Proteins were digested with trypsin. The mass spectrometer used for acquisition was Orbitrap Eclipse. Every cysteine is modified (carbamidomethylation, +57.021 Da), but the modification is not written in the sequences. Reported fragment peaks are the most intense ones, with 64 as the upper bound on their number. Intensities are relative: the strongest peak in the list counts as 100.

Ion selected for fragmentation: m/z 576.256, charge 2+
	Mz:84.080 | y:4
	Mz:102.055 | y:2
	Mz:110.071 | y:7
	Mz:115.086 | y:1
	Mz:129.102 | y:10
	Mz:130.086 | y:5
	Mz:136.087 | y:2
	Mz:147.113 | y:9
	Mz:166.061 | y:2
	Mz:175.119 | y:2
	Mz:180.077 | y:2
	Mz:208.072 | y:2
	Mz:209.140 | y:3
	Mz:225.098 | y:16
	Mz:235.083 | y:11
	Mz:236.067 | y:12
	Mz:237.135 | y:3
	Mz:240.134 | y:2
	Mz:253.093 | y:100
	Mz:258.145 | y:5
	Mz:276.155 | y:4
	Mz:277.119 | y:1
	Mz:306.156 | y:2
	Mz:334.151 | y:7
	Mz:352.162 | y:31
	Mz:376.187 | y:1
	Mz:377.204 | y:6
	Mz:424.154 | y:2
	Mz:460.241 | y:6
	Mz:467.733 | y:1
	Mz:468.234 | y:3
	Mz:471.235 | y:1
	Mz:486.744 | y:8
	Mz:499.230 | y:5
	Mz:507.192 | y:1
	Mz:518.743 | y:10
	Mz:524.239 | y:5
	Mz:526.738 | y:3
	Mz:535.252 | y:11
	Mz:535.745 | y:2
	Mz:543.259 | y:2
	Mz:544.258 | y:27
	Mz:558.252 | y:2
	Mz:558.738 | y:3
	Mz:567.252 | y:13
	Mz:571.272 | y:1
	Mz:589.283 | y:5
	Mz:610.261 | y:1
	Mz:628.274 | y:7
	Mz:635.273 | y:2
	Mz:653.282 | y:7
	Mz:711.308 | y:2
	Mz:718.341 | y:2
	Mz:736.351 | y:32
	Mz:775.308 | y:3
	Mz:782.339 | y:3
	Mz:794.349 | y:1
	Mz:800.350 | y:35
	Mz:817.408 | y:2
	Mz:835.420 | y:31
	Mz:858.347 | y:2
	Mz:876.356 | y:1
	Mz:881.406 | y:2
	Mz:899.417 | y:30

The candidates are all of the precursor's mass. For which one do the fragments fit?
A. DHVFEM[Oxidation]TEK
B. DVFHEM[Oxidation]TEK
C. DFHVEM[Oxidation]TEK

Option A.

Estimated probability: 0.99
Fragment ions: {"imm(K-NH3)": 84.080, "imm(E)": 102.055, "imm(H)": 110.071, "y1-H2O": 129.102, "y1-NH3": 130.086, "y1": 147.113, "internal-HV-CO": 209.140, "a2": 225.098, "b2-H2O": 235.083, "internal-HV": 237.135, "b2": 253.093, "y2-H2O": 258.145, "y2": 276.155, "internal-FE": 277.119, "b3-H2O": 334.151, "b3": 352.162, "internal-VFE": 376.187, "y3": 377.204, "internal-FEM[Oxidation]": 424.154, "y4-CH4SO": 460.241, "a4": 471.235, "y8-CH4SO 2+": 486.744, "b4": 499.230, "y8 2+": 518.743, "y4": 524.239, "precursor-CH4SO 2+": 544.258, "precursor-H2O 2+": 567.252, "y5-CH4SO": 589.283, "b5-H2O": 610.261, "b5": 628.274, "y5-H2O": 635.273, "y5": 653.282, "b6-CH4SO": 711.308, "y6-CH4SO": 736.351, "b6": 775.308, "y6-H2O": 782.339, "y6": 800.350, "y7-CH4SO": 835.420, "b7-H2O": 858.347, "b7": 876.356, "y7-H2O": 881.406, "y7": 899.417}